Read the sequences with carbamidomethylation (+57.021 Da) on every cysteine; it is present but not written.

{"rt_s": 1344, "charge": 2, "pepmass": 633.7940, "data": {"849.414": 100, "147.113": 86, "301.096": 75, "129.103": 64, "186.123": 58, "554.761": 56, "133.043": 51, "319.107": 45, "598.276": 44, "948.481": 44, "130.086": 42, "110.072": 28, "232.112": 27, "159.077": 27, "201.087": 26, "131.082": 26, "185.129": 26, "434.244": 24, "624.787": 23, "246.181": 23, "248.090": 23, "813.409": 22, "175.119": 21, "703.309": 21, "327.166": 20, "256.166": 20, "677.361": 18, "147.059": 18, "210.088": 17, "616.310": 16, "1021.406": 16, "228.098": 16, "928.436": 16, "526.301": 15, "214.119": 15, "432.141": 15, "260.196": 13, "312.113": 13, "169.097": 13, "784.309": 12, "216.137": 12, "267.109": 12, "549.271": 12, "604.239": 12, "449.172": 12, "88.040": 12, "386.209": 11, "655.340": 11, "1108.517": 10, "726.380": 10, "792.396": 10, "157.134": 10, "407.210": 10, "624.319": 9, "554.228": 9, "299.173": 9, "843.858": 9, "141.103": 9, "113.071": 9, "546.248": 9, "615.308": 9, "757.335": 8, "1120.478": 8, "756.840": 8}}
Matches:
1. ASCVGDKDGMVK [99%]
Molecular formula: C50H87N15O19S2
Calculated monoisotopic mass: 1265.5744 Da
Precursor error: -0.8 ppm
Share of listed intensity explained: 56%
Cleavages seen: 10 of 11
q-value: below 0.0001
Protein: Dihydrolipoyl dehydrogenase (GCSL, D8LBF4)
Species: Ectocarpus siliculosus
Fragment assignments: immonium D (88.040) | y1-H2O+ (129.103) | y1-NH3+ (130.086) | a2+ (131.082) | immonium C(cam) (133.043) | y1+ (147.113) | b2+ (159.077) | y2+ (246.181) | b3-H2O+ (301.096) | b3+ (319.107) | y4+ (434.244) | y10-NH3++ (546.248) | y5+ (549.271) | y10++ (554.761) | y11++ (598.276) | p-H2O++ (624.787) | y6+ (677.361) | y7+ (792.396) | y8+ (849.414) | y9+ (948.481) | b10+ (1021.406) | y10+ (1108.517) | b11+ (1120.478)

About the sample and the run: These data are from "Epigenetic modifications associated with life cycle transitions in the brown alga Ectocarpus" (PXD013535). The biological material was derived from Ectocarpus siliculosus. Sample conditions: strain: Ec32; material: histones from isolated nuclei; extract: acid-extracted histones, SDS-PAGE gel band, protease digest. The digest was prepared with trypsin. Mass spectrometer: Q Exactive HF-X. Fragmentation method: HCD.